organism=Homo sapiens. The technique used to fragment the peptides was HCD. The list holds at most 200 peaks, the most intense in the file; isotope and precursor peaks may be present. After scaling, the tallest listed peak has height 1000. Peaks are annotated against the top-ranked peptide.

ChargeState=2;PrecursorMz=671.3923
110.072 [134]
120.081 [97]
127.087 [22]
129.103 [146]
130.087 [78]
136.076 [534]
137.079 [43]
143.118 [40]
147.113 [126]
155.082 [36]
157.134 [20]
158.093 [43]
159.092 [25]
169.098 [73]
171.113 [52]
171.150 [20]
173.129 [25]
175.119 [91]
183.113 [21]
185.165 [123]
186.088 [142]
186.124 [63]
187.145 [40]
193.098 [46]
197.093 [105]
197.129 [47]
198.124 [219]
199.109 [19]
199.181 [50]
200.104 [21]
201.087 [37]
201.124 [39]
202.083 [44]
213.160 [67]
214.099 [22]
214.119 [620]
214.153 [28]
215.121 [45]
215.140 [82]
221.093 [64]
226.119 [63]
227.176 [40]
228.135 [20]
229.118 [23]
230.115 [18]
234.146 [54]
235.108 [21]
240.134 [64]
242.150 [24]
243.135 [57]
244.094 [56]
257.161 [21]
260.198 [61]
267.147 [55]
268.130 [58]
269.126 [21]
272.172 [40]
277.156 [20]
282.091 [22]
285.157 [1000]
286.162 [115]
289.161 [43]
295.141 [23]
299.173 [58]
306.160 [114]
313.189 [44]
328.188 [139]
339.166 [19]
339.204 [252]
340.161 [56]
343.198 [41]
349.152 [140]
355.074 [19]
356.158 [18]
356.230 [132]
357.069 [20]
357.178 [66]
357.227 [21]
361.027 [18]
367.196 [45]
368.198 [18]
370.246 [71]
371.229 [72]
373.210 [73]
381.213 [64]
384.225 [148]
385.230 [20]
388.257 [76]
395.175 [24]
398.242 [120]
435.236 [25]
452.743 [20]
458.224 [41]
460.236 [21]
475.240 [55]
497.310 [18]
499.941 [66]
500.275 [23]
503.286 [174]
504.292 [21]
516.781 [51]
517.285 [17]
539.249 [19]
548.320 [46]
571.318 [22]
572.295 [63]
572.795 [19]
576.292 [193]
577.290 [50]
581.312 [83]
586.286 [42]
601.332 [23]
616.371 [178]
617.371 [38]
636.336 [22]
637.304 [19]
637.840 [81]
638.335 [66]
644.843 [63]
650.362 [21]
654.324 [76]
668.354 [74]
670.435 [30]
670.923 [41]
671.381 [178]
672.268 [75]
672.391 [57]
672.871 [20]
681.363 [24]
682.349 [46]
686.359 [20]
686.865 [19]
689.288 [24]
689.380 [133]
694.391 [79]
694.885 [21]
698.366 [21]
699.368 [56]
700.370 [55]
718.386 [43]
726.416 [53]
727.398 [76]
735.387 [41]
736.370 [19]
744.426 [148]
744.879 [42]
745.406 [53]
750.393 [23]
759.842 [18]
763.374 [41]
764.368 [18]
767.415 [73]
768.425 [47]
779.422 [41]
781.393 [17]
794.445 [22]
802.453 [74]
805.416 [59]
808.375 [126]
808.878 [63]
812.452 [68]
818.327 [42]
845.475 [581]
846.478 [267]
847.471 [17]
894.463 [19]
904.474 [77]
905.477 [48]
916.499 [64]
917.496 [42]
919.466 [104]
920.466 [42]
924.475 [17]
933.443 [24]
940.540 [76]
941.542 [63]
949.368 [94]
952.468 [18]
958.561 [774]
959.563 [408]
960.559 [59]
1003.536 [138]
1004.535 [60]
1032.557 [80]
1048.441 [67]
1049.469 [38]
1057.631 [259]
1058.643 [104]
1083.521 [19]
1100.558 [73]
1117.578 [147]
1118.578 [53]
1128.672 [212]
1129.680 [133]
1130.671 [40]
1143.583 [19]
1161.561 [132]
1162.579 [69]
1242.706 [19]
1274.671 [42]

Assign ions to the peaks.
285.157 (b3); 958.561 (y8); 214.119 (b2); 845.475 (y7); 959.563 (y8+i); 846.478 (y7+i); 1057.631 (y9); 1128.672 (y10); 616.371 (y5); 503.286 (y4); 744.426 (y6); 384.225 (b4); 129.103 (y1-H2O); 186.088 (internal NA); 1129.680 (y10+i); 356.230 (a4); 147.113 (y1); 185.165 (internal VL-CO); 398.242 (internal NAVL); 286.162 (b3+i); 197.093 (b2-NH3); 1058.643 (y9+i); 215.140 (internal LT); 130.087 (y1-NH3); 388.257 (y3); 727.398 (y6-NH3); 371.229 (y3-NH3); 370.246 (y3-H2O); 213.160 (internal VL); 357.178 (internal QID); 186.124 (a2); 260.198 (y2); 960.559 (y8+2i); 268.130 (b3-NH3); 244.094 (internal DQ); 267.147 (b3-H2O); 726.416 (b7); 171.113 (internal AV); 197.129 (internal LT-H2O); 215.121 (b2+i); 367.196 (b4-NH3); 158.093 (internal NA-CO); 458.224 (internal TQID); 343.198 (internal LTQ); 187.145 (internal LT-CO); 143.118 (internal AV-CO); 201.124 (internal ID-CO); 617.371 (y5+i); 242.150 (internal QI); 229.118 (internal ID); 504.292 (y4+i); 257.161 (a3); 385.230 (b4+i); 1242.706 (y11); 497.310 (b5); 368.198 (b4-NH3+i); 230.115 (internal TQ)

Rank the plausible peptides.
VNAVLTQIDQIK - 0.99

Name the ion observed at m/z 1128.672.
m/z 1128.672 = y10; the last 10 residues (AVLTQIDQIK), charge 1+.

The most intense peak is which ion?
The signal at m/z 285.157 corresponds to b3, namely the first 3 residues (VNA), charge 1+.

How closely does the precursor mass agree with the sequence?
Theory gives m/z 671.3905; the error is then +2.7 ppm.